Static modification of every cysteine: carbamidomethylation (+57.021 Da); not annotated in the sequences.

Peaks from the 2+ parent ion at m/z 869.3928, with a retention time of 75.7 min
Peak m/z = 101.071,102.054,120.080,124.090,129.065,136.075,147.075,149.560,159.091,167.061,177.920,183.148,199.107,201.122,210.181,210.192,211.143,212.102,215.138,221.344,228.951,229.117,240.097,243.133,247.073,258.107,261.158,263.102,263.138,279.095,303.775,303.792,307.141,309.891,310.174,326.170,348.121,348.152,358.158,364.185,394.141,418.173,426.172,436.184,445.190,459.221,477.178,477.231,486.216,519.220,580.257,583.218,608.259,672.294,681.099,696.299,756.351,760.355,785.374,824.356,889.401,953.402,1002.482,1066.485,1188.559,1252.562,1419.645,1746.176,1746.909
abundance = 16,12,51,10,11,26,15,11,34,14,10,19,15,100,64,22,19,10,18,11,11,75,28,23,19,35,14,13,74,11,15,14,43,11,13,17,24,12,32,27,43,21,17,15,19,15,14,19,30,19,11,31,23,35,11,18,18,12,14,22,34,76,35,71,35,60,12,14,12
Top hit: DLEQWIEQLM[Oxidation]ECK [confident]
Mods: oxidation on M10; Elemental formula: C74H116N18O26S2; Matched intensity: 48%; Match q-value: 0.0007; Source protein: Serine/threonine-protein phosphatase (LOC116308487, A0A6P8J538); Position in protein: 10-22; Measured neutral mass: 1736.771 Da
Peak assignments:
mz,ion
307.14,y2
436.18,y3
583.22,y4
696.30,y5
824.36,y6
953.40,y7
1066.49,y8
1252.56,y9
229.12,b2
358.16,b3
486.22,b4
672.29,b5
785.37,b6
418.17,y3-H2O
519.22,y4-CH4SO
760.36,y6-CH4SO
889.40,y7-CH4SO
1002.48,y8-CH4SO
1188.56,y9-CH4SO
201.12,a2
101.07,immonium Q
102.05,immonium E
159.09,immonium W

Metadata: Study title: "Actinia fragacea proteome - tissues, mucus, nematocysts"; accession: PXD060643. Sampled organism(s): Actinia fragacea. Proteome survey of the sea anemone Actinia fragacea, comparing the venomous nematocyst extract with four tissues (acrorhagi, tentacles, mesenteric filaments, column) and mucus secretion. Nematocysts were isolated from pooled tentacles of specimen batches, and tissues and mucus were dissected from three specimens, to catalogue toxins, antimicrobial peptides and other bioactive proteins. Sample conditions: extract: SDT buffer protein extract, trypsin digest. For digestion, trypsin was used. Precursors were fragmented using HCD; instrument: Q Exactive HF.